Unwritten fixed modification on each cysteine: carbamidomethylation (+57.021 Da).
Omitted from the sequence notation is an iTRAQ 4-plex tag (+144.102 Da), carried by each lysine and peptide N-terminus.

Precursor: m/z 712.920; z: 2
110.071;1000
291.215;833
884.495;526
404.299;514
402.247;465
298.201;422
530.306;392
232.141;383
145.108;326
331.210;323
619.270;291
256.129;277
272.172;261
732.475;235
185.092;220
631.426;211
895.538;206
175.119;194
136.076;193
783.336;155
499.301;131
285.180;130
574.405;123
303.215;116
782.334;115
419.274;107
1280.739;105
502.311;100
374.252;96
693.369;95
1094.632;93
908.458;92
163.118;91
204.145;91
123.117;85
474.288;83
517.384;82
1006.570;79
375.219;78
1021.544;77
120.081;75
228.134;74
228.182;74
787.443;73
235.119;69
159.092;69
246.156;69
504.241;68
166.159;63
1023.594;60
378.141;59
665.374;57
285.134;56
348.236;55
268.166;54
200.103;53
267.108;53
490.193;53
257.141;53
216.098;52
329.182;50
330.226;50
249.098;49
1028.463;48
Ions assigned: 136.08 = imm Y, 145.11 = tag ion, 200.10 = int AQ, 204.15 = a1, 216.10 = int TGG, 228.13 = int GGI, 232.14 = b1, 291.22 = y1, 303.22 = a2, 329.18 = int TGGI, 331.21 = b2, 374.25 = a3, 402.25 = b3, 404.30 = y2, 502.31 = a4, 517.38 = y3, 530.31 = b4, 574.41 = y4, 631.43 = y5, 665.37 = a5, 693.37 = b5, 732.48 = y6, 895.54 = y7, 908.46 = b8, 1006.57 = y8-NH3, 1021.54 = b9, 1023.59 = y8, 1094.63 = y9
Peptide: SVAQYTGGIIK - near certain
Mods: only the fixed ones; Chemical formula: C59[13C]6H109N15[15N]2O18

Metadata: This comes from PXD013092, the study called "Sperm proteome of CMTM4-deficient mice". Sample source (organism): Mus musculus. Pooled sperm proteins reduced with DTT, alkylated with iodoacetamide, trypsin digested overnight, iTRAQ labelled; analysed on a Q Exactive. The digestion used trypsin. The mass spectrometer was Q Exactive.